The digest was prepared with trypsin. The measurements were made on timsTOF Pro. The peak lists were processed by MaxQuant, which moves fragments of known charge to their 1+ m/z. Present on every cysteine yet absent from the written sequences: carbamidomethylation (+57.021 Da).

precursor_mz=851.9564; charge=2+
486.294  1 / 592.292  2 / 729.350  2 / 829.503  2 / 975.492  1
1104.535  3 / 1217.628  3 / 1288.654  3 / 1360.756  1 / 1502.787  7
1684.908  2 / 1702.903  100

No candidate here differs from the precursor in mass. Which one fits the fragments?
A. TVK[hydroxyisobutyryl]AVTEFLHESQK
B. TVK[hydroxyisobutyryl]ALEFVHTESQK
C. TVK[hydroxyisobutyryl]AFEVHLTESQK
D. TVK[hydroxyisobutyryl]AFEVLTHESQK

The answer is B. Count of matched b and y ions: 4 for A, 8 for B, 5 for C and 5 for D.

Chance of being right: 0.90
Peaks accounted for: 486.294 = b_4 | 592.292 = y_5 | 729.350 = y_6 | 975.492 = y_8 | 1104.535 = y_9 | 1217.628 = y_10 | 1288.654 = y_11 | 1502.787 = y_12 | 1702.903 = prec